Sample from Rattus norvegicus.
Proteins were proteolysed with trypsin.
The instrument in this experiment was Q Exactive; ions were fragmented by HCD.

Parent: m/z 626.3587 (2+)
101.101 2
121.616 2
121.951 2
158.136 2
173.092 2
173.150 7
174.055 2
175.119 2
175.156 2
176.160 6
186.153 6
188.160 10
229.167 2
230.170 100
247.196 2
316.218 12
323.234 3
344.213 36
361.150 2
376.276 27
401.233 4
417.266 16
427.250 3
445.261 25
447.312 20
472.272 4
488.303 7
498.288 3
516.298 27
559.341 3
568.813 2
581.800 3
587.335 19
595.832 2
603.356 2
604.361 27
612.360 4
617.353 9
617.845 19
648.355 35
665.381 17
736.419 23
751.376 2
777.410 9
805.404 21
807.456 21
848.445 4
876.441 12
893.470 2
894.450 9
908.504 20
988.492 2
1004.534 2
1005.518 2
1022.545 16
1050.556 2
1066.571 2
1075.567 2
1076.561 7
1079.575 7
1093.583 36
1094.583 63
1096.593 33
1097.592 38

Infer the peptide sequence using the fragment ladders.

Neutral mass 1250.703 Da (precursor m/z 626.3587, 2+).

y series | from C-terminus | start H2O + H+ (19.018):
y1 376.276: +357.258 = K(+229.16)
y2 447.312: +71.036 = A
y ion 665.381: +218.069 = maybe A + M(+15.99), or M + S; order not shown
y ion 736.419: +71.038 = A
y ion 807.456: +71.037 = A
y ion 908.504: +101.048 = T
Beyond the last y ion, up to the whole peptide (MH+): 343.21 = N with the terminal +229.16

b ions in order from the N-terminus, measured from a proton (1.007):
b1 344.213: +343.206 = N with the terminal +229.16
b2 445.261: +101.048 = T
b3 516.298: +71.037 = A
b4 587.335: +71.037 = A
b ion 805.404: +218.069 = maybe A + M(+15.99), or M + S; order not shown
b ion 876.441: +71.037 = A
Last b ion to whole peptide (MH+, less water): 357.26 = K(+229.16)

Reading, N- to C-terminus: (+229.16)-NTAA<218.069>AK(+229.16) (unresolved stretches are given as masses).

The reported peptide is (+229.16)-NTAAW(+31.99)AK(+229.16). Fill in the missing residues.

The gap of 218.069 is W(+31.99), calculated 218.069.
The whole peptide comes to 1250.702 Da, against 1250.703 measured.

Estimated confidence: 0.90
Interpreted peaks: 173.092 -> int(TA), 230.170 -> intact tag, 316.218 -> a1, 344.213 -> b1, 361.150 -> int(AAW(+31.99)), 376.276 -> y1, 417.266 -> a2, 427.250 -> b2-18, 445.261 -> b2, 447.312 -> y2, 488.303 -> a3, 498.288 -> b3-18, 516.298 -> b3, 559.341 -> a4, 587.335 -> b4, 617.353 -> p-18^2+, 617.845 -> p-17^2+, 648.355 -> y3-17, 665.381 -> y3, 736.419 -> y4, 777.410 -> a5, 805.404 -> b5, 807.456 -> y5, 848.445 -> a6, 876.441 -> b6, 908.504 -> y6